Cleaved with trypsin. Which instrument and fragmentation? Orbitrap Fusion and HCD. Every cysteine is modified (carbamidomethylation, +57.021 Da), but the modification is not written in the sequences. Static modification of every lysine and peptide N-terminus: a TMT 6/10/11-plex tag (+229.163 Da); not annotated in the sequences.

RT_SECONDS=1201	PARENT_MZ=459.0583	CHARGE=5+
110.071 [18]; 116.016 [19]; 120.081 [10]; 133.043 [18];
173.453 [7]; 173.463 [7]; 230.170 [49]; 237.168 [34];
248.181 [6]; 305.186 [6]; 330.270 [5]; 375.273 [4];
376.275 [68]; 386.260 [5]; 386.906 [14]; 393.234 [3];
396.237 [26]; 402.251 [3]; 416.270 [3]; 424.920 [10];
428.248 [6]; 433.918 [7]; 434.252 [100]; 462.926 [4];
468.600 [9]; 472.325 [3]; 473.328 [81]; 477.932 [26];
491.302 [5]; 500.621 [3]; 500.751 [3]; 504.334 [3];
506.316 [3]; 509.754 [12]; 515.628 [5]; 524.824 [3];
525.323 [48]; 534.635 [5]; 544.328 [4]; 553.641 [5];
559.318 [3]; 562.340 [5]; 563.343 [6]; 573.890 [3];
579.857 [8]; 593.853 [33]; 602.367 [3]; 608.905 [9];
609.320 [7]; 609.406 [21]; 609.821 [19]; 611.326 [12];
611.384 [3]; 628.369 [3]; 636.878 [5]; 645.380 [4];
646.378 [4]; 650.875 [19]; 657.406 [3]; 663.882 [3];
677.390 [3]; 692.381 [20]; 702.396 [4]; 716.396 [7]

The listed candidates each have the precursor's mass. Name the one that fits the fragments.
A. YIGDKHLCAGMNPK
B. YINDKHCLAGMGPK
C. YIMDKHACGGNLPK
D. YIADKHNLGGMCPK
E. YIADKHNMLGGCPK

YIADKHNMLGGCPK, candidate E. Matches among the b and y ions: 6 for A, 5 for B, 5 for C, 12 for D and 16 for E.

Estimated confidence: 0.99
Annotated peaks: imm(H) (110.07); imm(C(cam)) (133.04); tag ion (230.17); y(2)²⁺ (237.17); y(1) (376.28); b(1) (393.23); b(6)³⁺ (396.24); b(7)³⁺ (434.25); y(2) (473.33); b(8)³⁺ (477.93); b(2) (506.32); b(9)³⁺ (515.63); b(5)²⁺ (525.32); b(10)³⁺ (534.64); internal ADK (544.33); b(11)³⁺ (553.64); b(6)²⁺ (593.85); b(7)²⁺ (650.88); b(4) (692.38); b(8)²⁺ (716.40)